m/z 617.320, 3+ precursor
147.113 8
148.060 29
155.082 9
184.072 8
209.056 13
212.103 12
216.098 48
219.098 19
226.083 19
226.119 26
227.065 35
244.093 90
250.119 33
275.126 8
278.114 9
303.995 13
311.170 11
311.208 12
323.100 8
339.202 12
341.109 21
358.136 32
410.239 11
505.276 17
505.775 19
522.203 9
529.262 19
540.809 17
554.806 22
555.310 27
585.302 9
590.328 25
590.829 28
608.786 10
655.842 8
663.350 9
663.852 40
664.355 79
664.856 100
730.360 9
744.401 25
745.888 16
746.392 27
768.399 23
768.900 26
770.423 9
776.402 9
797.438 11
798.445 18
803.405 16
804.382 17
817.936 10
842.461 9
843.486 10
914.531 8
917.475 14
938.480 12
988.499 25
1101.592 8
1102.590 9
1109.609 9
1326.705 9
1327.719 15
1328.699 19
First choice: TNVN[+0.9840]GGAIALGHPLAGSGSR
Certainty: about even
Observed mass: 1848.938 Da
Peak labels:
216.098	b2
744.401	y8
768.399	y17^2
768.900	y17^2 13C
817.936	y18^2
938.480	y10

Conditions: Sample: Bos taurus. Recorded for this sample: material: hypothalamic arcuate nucleus. Proteins were subjected to digestion with trypsin. The fragmentation method was HCD, and the measurements were made on Q Exactive HF.